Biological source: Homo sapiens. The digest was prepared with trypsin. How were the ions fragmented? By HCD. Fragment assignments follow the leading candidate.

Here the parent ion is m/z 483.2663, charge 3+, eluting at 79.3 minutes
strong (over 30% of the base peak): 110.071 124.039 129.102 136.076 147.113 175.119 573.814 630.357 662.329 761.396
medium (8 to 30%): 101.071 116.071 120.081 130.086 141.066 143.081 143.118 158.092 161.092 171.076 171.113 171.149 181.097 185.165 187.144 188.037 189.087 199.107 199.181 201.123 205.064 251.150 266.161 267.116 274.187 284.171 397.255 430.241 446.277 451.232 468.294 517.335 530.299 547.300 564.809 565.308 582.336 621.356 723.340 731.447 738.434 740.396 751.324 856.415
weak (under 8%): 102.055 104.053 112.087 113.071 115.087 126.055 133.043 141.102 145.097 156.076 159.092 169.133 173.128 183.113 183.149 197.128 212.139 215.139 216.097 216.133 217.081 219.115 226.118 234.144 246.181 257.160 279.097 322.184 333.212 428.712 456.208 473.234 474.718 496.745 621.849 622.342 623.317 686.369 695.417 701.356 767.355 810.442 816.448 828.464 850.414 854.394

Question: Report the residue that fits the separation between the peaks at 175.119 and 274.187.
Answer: Observed difference: 99.068. Matching residue: valine (V). Residue mass: 99.068.

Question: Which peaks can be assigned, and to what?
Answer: 175.119 y1 +R, 274.187 y2 +V, 446.277 y4 +TA, 530.299 y9 2+, 573.814 y10 2+ +S, 630.357 y11 2+ +I, 189.087 b2 +ST, 158.092 y1-NH3, 257.160 y2-NH3, 564.809 y10-H2O 2+, 621.356 y11-H2O 2+, 621.849 y11-NH3 2+, 171.076 b2-H2O, 161.092 a2, 101.071 immonium Q, 102.055 immonium E, 112.087 immonium R-NH3

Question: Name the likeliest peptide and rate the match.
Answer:
1) STISSREIQTAVR - highly likely, 95%

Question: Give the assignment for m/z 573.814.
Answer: The m/z 573.814 peak is y10 2+, meaning the last 10 residues (SSREIQTAVR), charge 2+.

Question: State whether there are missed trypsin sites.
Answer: Yes: after R6 (1 in all).